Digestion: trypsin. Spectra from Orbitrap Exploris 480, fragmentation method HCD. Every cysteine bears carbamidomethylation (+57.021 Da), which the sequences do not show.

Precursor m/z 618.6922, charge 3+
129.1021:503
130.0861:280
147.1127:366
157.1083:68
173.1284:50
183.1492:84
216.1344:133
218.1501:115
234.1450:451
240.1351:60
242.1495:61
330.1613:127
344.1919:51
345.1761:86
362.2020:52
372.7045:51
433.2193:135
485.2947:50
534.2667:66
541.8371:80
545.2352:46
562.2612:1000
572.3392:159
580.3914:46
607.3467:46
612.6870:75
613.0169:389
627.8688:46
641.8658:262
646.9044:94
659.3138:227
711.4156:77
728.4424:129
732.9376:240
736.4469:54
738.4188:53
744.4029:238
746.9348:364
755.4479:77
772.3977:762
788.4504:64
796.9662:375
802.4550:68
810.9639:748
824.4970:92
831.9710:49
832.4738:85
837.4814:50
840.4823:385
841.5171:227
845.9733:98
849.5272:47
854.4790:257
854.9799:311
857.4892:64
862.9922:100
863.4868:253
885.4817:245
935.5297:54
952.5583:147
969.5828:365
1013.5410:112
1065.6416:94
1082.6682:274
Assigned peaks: 129.1021 -> y1-H2O, 130.0861 -> y1-NH3, 147.1127 -> y1, 216.1344 -> y2-H2O, 234.1450 -> y2, 242.1495 -> int. LQ, 330.1613 -> b5++, 344.1919 -> y3-H2O, 345.1761 -> y3-NH3, 362.2020 -> y3, 433.2193 -> b3, 485.2947 -> y8++, 534.2667 -> a4, 541.8371 -> y9++, 545.2352 -> b4-NH3, 562.2612 -> b4, 572.3392 -> y5, 612.6870 -> precursor-H2O+++, 613.0169 -> precursor-NH3+++, 641.8658 -> b10++, 646.9044 -> y11++, 659.3138 -> b5, 728.4424 -> y6, 738.4188 -> b12-NH3++, 744.4029 -> a6, 746.9348 -> b12++, 772.3977 -> b6, 802.4550 -> b13-NH3++, 810.9639 -> b13++, 824.4970 -> y7-NH3, 840.4823 -> y14-H2O++, 841.5171 -> y7, 845.9733 -> b14-NH3++, 854.4790 -> b14++, 854.9799 -> b14++ isotope, 857.4892 -> a7, 885.4817 -> b7, 952.5583 -> y8-NH3, 969.5828 -> y8, 1013.5410 -> b8, 1065.6416 -> y9-NH3, 1082.6682 -> y9
Best candidate: RFEEPILQIRPLQSK
Posterior probability: 0.99
Alternative assignments: none close
Mods: none; Formula: C84H140N24O23; Precursor error: +1.3 ppm; Intensity explained: 82%; Bond coverage: 11 of 14; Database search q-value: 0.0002; Precursor neutral mass: 1853.055 Da; Residues whose order the peaks leave open: R1-E3, P11-L12